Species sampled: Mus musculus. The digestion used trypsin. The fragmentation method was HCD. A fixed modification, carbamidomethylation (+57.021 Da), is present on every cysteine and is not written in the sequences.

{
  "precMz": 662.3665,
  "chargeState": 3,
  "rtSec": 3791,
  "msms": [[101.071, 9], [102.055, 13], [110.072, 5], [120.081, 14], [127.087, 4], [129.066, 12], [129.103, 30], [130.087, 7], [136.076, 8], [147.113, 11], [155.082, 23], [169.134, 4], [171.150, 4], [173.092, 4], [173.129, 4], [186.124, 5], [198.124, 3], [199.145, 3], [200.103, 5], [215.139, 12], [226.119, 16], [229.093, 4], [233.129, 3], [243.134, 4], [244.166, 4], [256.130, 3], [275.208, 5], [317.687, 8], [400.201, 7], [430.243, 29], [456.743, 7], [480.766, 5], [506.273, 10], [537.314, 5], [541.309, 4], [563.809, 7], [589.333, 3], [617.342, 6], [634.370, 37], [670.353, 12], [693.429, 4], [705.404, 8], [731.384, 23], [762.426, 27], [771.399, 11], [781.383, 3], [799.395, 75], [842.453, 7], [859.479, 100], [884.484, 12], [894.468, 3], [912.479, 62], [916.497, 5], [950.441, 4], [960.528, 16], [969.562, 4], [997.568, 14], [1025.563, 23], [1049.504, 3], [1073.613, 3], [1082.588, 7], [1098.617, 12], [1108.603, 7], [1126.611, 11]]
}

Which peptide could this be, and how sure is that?
RPVTSEELLTPGAPYARK, probability 0.99

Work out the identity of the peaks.
147.113: y1, 537.314: y4, 634.370: y5, 317.687: y5^2, 705.404: y6, 762.426: y7, 859.479: y8, 430.243: y8^2, 960.528: y9, 480.766: y9^2, 1073.613: y10, 541.309: b5, 670.353: b6, 799.395: b7, 400.201: b7^2, 912.479: b8, 456.743: b8^2, 1025.563: b9, 1126.611: b10, 563.809: b10^2, 129.103: y1-H2O, 130.087: y1-NH3, 617.342: y5-NH3, 842.453: y8-NH3, 781.383: b7-H2O, 894.468: b8-H2O, 1108.603: b10-H2O, 771.399: a7, 884.484: a8, 997.568: a9, 1098.617: a10, 101.071: int. GA-CO, 127.087: int. PG-CO, 129.066: int. GA, 155.082: int. PG, 215.139: int. LT, 226.119: int. PGA, 243.134: int. EL, 256.130: int. TPG, 102.055: immonium E, 136.076: immonium Y